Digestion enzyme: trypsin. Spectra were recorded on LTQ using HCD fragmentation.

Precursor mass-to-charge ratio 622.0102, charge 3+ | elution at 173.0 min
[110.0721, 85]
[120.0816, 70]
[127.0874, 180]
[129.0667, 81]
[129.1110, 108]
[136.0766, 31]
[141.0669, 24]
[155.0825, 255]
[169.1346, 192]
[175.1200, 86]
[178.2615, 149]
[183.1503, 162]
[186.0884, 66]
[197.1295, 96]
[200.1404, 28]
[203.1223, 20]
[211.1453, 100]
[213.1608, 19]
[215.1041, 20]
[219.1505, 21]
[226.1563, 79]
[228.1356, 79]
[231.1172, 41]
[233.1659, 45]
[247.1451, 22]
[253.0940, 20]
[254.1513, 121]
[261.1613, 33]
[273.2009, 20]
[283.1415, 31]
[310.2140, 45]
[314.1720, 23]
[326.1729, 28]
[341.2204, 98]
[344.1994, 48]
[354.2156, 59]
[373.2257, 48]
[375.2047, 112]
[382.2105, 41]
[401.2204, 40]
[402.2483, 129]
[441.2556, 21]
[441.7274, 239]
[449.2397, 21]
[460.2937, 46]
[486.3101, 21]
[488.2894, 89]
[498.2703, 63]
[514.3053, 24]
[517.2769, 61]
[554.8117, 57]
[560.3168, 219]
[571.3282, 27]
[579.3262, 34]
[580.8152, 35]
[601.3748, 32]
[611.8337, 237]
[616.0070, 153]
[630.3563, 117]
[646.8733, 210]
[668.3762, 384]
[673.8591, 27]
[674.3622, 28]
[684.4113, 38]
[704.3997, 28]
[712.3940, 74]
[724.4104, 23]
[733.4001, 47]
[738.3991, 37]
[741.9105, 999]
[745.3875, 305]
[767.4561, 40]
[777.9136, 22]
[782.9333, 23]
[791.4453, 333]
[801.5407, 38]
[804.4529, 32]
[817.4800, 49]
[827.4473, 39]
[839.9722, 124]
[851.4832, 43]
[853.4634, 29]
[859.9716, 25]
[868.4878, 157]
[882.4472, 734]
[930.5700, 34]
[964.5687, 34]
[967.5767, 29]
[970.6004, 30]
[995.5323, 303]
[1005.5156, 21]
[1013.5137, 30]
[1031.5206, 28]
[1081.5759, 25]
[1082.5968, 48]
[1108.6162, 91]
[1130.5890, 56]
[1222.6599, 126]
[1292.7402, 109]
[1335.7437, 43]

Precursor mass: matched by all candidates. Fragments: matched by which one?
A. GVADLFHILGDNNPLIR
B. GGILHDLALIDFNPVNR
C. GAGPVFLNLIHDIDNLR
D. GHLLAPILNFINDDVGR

C - GAGPVFLNLIHDIDNLR.

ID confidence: 0.99
Peak assignments:
* 110.0721 = imm. H
* 120.0816 = imm. F
* 127.0874 = internal GP-CO
* 129.0667 = b2
* 155.0825 = internal GP
* 169.1346 = internal PV-CO
* 175.1200 = y1
* 186.0884 = b3
* 197.1295 = internal PV
* 200.1404 = internal LN-CO
* 219.1505 = internal VF-CO
* 228.1356 = internal LN
* 233.1659 = internal FL-CO
* 247.1451 = internal VF
* 253.0940 = internal HD
* 254.1513 = internal GPV
* 261.1613 = internal FL
* 283.1415 = b4
* 341.2204 = internal LNL
* 344.1994 = internal PVF
* 354.2156 = a5
* 375.2047 = internal FLN
* 382.2105 = b5
* 401.2204 = internal GPVF
* 402.2483 = y3
* 441.7274 = y7++
* 488.2894 = internal FLNL
* 498.2703 = y8++
* 517.2769 = y4
* 554.8117 = y9++
* 560.3168 = b11++
* 571.3282 = internal PVFLN
* 579.3262 = y15+++
* 611.8337 = y10++
* 616.0070 = parent-H2O+++
* 630.3563 = y5
* 668.3762 = y11++
* 684.4113 = internal PVFLNL
* 733.4001 = y12-NH3++
* 738.3991 = b8-H2O
* 741.9105 = y12++
* 745.3875 = y6
* 782.9333 = y13-NH3++
* 791.4453 = y13++
* 839.9722 = y14++
* 851.4832 = b9-H2O
* 859.9716 = y15-NH3++
* 868.4878 = y15++
* 882.4472 = y7
* 964.5687 = b10-H2O
* 995.5323 = y8
* 1108.6162 = y9
* 1222.6599 = y10
* 1335.7437 = y11